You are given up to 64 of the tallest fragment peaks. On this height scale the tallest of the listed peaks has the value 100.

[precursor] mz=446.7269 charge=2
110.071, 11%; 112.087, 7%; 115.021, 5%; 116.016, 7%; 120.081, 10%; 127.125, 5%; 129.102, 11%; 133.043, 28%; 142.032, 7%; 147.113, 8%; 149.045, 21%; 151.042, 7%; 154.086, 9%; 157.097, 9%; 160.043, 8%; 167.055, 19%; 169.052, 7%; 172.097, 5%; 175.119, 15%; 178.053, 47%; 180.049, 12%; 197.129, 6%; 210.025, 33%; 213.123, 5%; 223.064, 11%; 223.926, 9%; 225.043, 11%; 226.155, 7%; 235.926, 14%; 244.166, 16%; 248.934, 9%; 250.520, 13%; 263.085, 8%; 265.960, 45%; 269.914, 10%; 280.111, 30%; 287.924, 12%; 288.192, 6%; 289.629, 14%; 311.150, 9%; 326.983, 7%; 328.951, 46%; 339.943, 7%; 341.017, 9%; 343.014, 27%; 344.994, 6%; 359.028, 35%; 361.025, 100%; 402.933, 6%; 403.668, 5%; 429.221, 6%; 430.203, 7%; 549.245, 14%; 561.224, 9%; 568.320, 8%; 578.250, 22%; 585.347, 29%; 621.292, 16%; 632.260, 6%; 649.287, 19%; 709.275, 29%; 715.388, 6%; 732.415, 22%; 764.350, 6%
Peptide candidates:
* C[Carbamidomethyl]FNRAPK (98%)
Chemical formula: C38H61N13O10S
Calculated mass: 891.4385 Da
Intensity explained: 28%
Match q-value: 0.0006
Protein: Myozenin-2 (Myoz2, Q9JJW5)
Protein positions: 231-237
Neutral mass: 891.439 Da
Peaks accounted for:
110.071, 11% (?); 112.087, 7% (imm(R-NH3)); 115.021, 5% (?); 116.016, 7% (?); 120.081, 10% (imm(F)); 127.125, 5% (?); 129.102, 11% (y1-H2O); 133.043, 28% (a1); 142.032, 7% (?); 147.113, 8% (y1); 149.045, 21% (?); 151.042, 7% (?); 154.086, 9% (?); 157.097, 9% (?); 160.043, 8% (?); 167.055, 19% (?); 169.052, 7% (?); 172.097, 5% (?); 175.119, 15% (?); 178.053, 47% (?); 180.049, 12% (?); 197.129, 6% (?); 210.025, 33% (?); 213.123, 5% (?); 223.064, 11% (?); 223.926, 9% (?); 225.043, 11% (?); 226.155, 7% (y2-H2O); 235.926, 14% (?); 244.166, 16% (y2); 248.934, 9% (?); 250.520, 13% (?); 263.085, 8% (?); 265.960, 45% (?); 269.914, 10% (?); 280.111, 30% (a2); 287.924, 12% (?); 288.192, 6% (?); 289.629, 14% (b4^2+); 311.150, 9% (?); 326.983, 7% (?); 328.951, 46% (?); 339.943, 7% (?); 341.017, 9% (?); 343.014, 27% (?); 344.994, 6% (?); 359.028, 35% (?); 361.025, 100% (?); 402.933, 6% (?); 403.668, 5% (?); 429.221, 6% (?); 430.203, 7% (?); 549.245, 14% (?); 561.224, 9% (b4-NH3); 568.320, 8% (y5-NH3); 578.250, 22% (b4); 585.347, 29% (y5); 621.292, 16% (a5); 632.260, 6% (b5-NH3); 649.287, 19% (b5); 709.275, 29% (?); 715.388, 6% (y6-NH3); 732.415, 22% (y6); 764.350, 6% (?)

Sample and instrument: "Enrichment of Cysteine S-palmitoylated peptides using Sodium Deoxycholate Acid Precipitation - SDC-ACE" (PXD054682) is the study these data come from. Species in the dataset: Acyrthosiphon pisum and Mus musculus. The sample: material: tissue membrane protein fraction (pooled TMT mix of six tissues); tmt channels: kidney, heart, brain, liver, brown adipose tissue, white adipose tissue (2 replicates each), tissue mixture; extract: SDC-ACE enriched de-palmitoylated peptides; method: TMTpro labelling, high pH RP fractionation, Orbitrap Exploris 480, HCD; fraction: high pH fraction 01. The protease used was trypsin. The fragmentation method was HCD.